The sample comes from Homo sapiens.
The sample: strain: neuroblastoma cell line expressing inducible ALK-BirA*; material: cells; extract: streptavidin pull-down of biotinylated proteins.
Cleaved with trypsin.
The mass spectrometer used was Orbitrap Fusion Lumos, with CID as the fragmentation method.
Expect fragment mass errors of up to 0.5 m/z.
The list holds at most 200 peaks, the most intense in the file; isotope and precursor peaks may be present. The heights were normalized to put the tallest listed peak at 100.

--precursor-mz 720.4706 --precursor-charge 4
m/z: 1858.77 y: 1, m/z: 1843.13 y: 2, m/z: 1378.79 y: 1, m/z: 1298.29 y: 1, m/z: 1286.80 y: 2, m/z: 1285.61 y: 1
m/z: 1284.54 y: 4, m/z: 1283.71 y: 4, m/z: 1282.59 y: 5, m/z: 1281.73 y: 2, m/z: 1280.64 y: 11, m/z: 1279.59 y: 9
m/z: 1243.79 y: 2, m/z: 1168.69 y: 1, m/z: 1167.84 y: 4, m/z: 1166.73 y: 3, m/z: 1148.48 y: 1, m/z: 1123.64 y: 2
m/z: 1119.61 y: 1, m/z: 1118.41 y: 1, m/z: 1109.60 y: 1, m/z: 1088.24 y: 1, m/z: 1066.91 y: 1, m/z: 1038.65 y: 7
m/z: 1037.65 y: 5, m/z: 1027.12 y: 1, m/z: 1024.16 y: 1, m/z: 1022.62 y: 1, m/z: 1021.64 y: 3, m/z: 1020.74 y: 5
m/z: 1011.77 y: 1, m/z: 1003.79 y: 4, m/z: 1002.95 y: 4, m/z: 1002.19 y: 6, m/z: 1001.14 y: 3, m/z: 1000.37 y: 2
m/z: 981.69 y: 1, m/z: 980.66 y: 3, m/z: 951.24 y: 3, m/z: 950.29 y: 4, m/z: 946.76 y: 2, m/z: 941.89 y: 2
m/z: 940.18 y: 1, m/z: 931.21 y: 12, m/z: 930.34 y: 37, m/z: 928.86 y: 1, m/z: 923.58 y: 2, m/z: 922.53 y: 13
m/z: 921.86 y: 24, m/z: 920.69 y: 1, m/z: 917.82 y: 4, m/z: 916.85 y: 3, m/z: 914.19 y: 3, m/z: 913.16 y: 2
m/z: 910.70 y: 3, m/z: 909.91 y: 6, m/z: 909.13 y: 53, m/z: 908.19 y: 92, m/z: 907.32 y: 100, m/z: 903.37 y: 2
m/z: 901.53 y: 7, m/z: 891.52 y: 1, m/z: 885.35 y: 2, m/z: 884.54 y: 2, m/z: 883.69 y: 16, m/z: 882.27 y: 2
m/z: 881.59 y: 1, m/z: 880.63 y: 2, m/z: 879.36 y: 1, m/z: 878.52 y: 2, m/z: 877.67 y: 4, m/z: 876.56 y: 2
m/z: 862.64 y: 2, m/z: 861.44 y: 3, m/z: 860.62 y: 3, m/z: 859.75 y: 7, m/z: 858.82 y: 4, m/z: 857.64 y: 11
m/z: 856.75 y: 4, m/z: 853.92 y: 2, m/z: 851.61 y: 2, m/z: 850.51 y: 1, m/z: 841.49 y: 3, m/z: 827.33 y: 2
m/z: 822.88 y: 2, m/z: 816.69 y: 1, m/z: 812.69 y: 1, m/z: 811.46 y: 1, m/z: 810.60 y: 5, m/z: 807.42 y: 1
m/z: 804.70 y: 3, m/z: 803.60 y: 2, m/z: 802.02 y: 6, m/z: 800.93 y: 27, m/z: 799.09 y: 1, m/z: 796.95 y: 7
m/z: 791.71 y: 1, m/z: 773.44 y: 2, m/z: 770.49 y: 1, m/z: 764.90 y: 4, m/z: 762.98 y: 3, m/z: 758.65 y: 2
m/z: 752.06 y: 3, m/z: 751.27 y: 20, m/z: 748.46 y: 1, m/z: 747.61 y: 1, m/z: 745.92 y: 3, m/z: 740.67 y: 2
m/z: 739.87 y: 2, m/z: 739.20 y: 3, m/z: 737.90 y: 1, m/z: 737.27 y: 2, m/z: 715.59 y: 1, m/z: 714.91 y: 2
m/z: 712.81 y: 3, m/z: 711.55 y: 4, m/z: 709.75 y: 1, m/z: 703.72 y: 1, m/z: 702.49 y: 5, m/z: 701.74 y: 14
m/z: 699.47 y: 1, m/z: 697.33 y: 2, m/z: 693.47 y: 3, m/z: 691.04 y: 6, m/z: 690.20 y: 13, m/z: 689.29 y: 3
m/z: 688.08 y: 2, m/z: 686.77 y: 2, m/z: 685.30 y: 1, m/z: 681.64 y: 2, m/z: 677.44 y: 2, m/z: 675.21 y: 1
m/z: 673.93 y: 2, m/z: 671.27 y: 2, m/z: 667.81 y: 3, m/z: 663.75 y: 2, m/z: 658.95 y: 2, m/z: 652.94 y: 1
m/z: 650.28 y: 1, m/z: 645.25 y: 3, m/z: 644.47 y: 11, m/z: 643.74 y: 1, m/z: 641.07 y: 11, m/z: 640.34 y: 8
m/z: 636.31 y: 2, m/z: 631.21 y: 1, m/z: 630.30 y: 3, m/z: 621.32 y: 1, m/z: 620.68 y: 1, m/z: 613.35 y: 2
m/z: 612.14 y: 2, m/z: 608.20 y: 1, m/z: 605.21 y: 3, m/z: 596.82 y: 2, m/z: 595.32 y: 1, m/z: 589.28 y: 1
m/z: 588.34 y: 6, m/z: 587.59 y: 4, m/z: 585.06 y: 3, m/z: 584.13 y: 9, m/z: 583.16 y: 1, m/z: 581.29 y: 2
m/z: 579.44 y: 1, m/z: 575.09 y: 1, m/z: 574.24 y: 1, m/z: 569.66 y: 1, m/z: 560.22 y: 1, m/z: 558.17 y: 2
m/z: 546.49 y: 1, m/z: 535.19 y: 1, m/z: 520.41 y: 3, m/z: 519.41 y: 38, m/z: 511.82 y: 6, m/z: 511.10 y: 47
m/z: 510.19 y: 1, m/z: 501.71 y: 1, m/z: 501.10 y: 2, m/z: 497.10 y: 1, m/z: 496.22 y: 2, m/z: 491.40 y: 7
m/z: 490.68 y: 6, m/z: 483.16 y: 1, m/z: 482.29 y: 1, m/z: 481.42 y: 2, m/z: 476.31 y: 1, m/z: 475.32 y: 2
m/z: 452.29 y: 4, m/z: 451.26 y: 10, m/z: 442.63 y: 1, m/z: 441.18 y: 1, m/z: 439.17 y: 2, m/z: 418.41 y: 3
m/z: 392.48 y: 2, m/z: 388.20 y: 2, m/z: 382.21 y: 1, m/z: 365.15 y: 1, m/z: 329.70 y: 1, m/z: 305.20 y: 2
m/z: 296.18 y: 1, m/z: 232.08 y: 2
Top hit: [TMTpro]-GLLK[TMTpro]PGLNVVLEGPK[TMTpro]K[TMTpro] - near certain
Modified residues: a TMTpro tag on the N-terminus, a TMTpro tag on K4, a TMTpro tag on K15 and a TMTpro tag on K16; Theoretical neutral mass: 2877.8526 Da; Explained intensity: 32%; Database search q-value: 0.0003; Source protein: Probable rRNA-processing protein EBP2 (EBNA1BP2, Q99848); Protein positions: 30-45; Observed mass: 2877.853 Da; Order not fixed by the main ion series: G1-L3, P5-L7
Peak assignments: y1 +K[TMTpro] = 451.26, y2 +K[TMTpro] = 883.69, y3 +P = 980.66, y4 +G = 1037.65, y4^2 = 519.41, y5 +E = 1166.73, y5^2 = 584.13, y6 +L = 1279.59, y6^2 = 640.34, y7^2 +V = 690.20, y12^2 = 930.34, b3 +[TMTpro]-GLL = 588.34, b4 +K[TMTpro] = 1020.74, b4^2 = 511.10, b7^2 +PGL = 644.47, b8^2 +N = 701.74, b9^2 +V = 751.27, b10^2 +V = 800.93, b12^2 +LE = 921.86, b13^2 +G = 950.29, y1+i = 452.29, b3+i = 589.28, y2+i = 884.54, y3+i = 981.69, b4+i = 1021.64